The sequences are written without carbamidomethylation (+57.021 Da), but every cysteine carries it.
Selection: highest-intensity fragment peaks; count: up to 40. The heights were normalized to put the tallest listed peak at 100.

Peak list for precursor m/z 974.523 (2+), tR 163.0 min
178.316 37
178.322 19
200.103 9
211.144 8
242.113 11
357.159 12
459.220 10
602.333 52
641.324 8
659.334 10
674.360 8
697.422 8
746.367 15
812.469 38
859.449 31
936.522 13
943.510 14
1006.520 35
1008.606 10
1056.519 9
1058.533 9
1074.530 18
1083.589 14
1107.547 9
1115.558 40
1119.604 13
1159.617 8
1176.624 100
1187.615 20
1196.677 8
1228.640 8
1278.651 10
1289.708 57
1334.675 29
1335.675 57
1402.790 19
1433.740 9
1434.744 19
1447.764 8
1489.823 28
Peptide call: TSAAQSLIGLFLNDQELK, 0.90
Backbone bonds with an ion: 8 of 17
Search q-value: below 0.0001
Observed mass: 1947.031 Da
Order not fixed by the main ion series: T1-Q5, N13-K18
What each peak is:
mz,ion
200.103,int AQ
242.113,b3-H2O
459.220,b5
641.324,b7-H2O
659.334,b7
746.367,y6
859.449,y7
1006.520,y8
1119.604,y9
1176.624,y10
1289.708,y11
1402.790,y12
1489.823,y13

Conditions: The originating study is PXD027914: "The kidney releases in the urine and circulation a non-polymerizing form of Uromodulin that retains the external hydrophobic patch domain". The sample: organism: Homo sapiens; method: Orbitrap Fusion Lumos, trypsin digest, EThcD. Protease for the digest: trypsin. Fragmentation mode: HCD.